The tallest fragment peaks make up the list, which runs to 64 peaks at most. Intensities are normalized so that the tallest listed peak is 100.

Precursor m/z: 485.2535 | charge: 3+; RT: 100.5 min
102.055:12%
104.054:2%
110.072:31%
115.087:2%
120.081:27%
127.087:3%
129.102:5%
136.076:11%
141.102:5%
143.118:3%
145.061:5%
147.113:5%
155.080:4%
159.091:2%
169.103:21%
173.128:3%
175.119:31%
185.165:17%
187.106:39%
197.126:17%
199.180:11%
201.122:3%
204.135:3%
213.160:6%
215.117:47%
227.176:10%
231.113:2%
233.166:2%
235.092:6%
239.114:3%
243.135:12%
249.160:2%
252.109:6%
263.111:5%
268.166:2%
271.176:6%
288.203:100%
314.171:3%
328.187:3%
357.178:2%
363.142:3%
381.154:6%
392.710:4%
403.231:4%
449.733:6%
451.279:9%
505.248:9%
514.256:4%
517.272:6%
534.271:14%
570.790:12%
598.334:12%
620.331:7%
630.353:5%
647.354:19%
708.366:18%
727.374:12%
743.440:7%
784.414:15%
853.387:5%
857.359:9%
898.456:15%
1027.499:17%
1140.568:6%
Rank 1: VDVLENHLMDLR
Estimated confidence: 0.99
Modified residues: none
Theoretical neutral mass: 1452.7395 Da
Protein's organism: Gallus gallus
Precursor neutral mass: 1452.739 Da
Order not fixed by the main ion series: V1-D2
Ions assigned: [(102.055, "Imm-E"), (104.054, "Imm-M"), (110.072, "Imm-H"), (175.119, "y1"), (185.165, "int. VL-CO"), (187.106, "a2"), (213.160, "int. VL"), (243.135, "int. LE"), (252.109, "int. NH"), (271.176, "y2-NH3"), (288.203, "y2"), (314.171, "b3"), (328.187, "int. DVL"), (357.178, "int. LEN"), (363.142, "int. ENH-H2O"), (381.154, "int. ENH"), (392.710, "y6++"), (403.231, "y3"), (449.733, "y7++"), (505.248, "y8-H2O++"), (514.256, "y8++"), (534.271, "y4"), (570.790, "y9++"), (620.331, "y10++"), (647.354, "y5"), (727.374, "precursor++"), (784.414, "y6"), (898.456, "y7"), (1027.499, "y8")]

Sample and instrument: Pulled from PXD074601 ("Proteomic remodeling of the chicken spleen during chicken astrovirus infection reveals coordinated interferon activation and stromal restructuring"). The sample analysed here came from Gallus gallus. Recorded for this sample: strain: specific-pathogen-free White Leghorn; material: spleen; time: 4 days post-infection. For digestion, trypsin was used. The instrument was Q Exactive.